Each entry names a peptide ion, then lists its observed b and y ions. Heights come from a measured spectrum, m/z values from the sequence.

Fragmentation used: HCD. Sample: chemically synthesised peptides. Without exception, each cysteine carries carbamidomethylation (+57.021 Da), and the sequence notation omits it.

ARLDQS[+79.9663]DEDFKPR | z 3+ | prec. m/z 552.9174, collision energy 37
175.119 <32%> = y1
228.146 <13%> = b2
272.172 <100%> = y2
274.171 <28%> = y4^2
331.685 <11%> = y5^2
341.230 <4%> = b3
400.267 <41%> = y3
456.257 <54%> = b4
547.335 <65%> = y4
584.315 <15%> = b5
662.362 <41%> = y5
791.405 <13%> = y6

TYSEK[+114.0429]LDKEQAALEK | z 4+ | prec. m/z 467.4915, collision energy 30
147.113 <75%> = y1
265.118 <65%> = b2
276.155 <29%> = y2
389.239 <44%> = y3
458.759 <45%> = y8^2
460.277 <54%> = y4
516.272 <100%> = y9^2
531.314 <51%> = y5
534.949 <23%> = y13^3
572.814 <95%> = y10^2
659.372 <27%> = y6
693.883 <60%> = y11^2
758.404 <13%> = y12^2
801.920 <24%> = y13^2
916.510 <13%> = y8

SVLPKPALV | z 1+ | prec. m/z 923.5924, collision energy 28
187.108 <4%> = b2
231.170 <3%> = y2
300.192 <6%> = b3
397.245 <4%> = b4
399.260 <46%> = y4
525.340 <4%> = b5
527.355 <4%> = y5
622.392 <4%> = b6
624.408 <100%> = y6
693.429 <4%> = b7
737.492 <15%> = y7
806.513 <11%> = b8

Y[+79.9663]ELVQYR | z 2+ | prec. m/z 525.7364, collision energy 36
175.119 <39%> = y1
338.182 <40%> = y2
373.080 <100%> = b2
466.241 <91%> = y3
486.164 <10%> = b3
565.309 <83%> = y4
678.393 <98%> = y5
807.436 <14%> = y6

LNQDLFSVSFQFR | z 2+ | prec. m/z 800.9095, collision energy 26
175.119 <7%> = y1
228.134 <15%> = b2
322.187 <11%> = y2
356.193 <10%> = b3
450.246 <10%> = y3
471.220 <24%> = b4
584.304 <15%> = b5
597.314 <13%> = y4
684.346 <72%> = y5
687.346 <11%> = y11^2
731.372 <11%> = b6
744.367 <2%> = y12^2
783.415 <35%> = y6
818.404 <3%> = b7
870.447 <94%> = y7
917.473 <3%> = b8
1017.515 <100%> = y8
1130.599 <28%> = y9
1245.626 <30%> = y10
1373.685 <12%> = y11

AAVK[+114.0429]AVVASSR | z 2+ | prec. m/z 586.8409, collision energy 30
143.081 <7%> = b2
175.119 <2%> = y1
242.150 <7%> = b3
262.151 <3%> = y2
349.183 <10%> = y3
420.220 <26%> = y4
466.270 <39%> = y8^2
484.288 <15%> = b4
515.804 <56%> = y9^2
519.289 <36%> = y5
551.322 <6%> = y10^2
555.325 <9%> = b5
618.357 <42%> = y6
654.393 <8%> = b6
689.394 <100%> = y7
753.462 <6%> = b7
824.499 <2%> = b8
931.532 <37%> = y8
1030.600 <7%> = y9

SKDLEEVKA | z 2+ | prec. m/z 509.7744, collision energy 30
216.134 <48%> = b2
218.150 <54%> = y2
317.218 <28%> = y3
331.161 <21%> = b3
444.245 <10%> = b4
446.261 <18%> = y4
465.251 <8%> = b8^2
466.258 <20%> = y8^2
573.288 <11%> = b5
575.304 <18%> = y5
688.388 <16%> = y6
702.330 <21%> = b6
801.399 <38%> = b7
803.415 <100%> = y7

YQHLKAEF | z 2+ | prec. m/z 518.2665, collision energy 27
166.086 <47%> = y1
292.129 <41%> = b2
295.129 <6%> = y2
372.706 <41%> = y6^2
429.188 <21%> = b3
435.727 <44%> = b7^2
436.735 <6%> = y7^2
494.261 <24%> = y4
542.272 <9%> = b4
607.345 <21%> = y5
741.404 <12%> = b6
744.404 <100%> = y6
870.447 <26%> = b7

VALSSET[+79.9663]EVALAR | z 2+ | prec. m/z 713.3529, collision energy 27
171.113 <65%> = b2
175.119 <15%> = y1
246.156 <28%> = y2
284.197 <30%> = b3
359.240 <25%> = y3
371.229 <17%> = b4
430.277 <47%> = y4
528.242 <9%> = y9^2
529.346 <28%> = y5
571.758 <15%> = y10^2
628.300 <52%> = y11^2
658.388 <18%> = y6
663.819 <12%> = y12^2
839.402 <13%> = y7
897.360 <7%> = b8
968.445 <18%> = y8
996.429 <8%> = b9
1055.477 <59%> = y9
1067.466 <5%> = b10
1142.509 <100%> = y10
1255.593 <20%> = y11
1326.630 <4%> = y12

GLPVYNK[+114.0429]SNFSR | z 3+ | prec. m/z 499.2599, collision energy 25
171.113 <8%> = b2
175.119 <2%> = y1
262.151 <6%> = y2
409.219 <11%> = y3
426.720 <2%> = y6^2
483.741 <3%> = y7^2
523.262 <14%> = y4
565.273 <19%> = y8^2
610.294 <13%> = y5
614.807 <7%> = y9^2
663.333 <100%> = y10^2
852.432 <3%> = y6
966.475 <4%> = y7
1129.538 <9%> = y8